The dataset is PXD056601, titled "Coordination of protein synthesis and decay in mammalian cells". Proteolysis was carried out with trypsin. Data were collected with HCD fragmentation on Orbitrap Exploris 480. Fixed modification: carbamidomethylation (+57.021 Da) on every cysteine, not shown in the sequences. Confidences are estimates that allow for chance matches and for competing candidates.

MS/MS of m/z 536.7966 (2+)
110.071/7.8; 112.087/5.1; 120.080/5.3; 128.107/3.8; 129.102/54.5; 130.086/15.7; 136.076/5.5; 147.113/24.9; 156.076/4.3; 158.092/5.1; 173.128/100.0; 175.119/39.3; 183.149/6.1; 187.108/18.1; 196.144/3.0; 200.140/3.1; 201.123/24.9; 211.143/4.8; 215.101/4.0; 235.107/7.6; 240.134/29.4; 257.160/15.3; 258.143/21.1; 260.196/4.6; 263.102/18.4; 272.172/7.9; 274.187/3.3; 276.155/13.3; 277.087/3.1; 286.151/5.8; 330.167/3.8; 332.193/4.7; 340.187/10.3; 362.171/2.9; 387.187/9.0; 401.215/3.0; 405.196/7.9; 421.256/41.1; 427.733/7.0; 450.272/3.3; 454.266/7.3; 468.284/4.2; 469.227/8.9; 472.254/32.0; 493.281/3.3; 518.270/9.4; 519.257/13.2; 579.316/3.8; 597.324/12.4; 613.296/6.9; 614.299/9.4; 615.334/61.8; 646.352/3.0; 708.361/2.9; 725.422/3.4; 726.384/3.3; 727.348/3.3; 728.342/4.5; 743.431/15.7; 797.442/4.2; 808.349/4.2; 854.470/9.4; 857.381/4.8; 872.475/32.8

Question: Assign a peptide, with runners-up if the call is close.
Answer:
- SIEKPIEEK (99%)

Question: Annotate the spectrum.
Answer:
129.102 y1-H2O
130.086 y1-NH3
147.113 y1
173.128 a2
183.149 int(PI-CO)
201.123 b2
211.143 int(PI)
258.143 y2-H2O
276.155 y2
330.167 b3
340.187 int(PIE)
387.187 y3-H2O
405.196 y3
427.733 y7-H2O^2
468.284 int(IEKP)
469.227 int(PIEE)
493.281 y8^2
597.324 y5-H2O
615.334 y5
725.422 y6-H2O
743.431 y6
797.442 b7
854.470 y7-H2O
872.475 y7

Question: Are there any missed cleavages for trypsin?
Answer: No missed sites.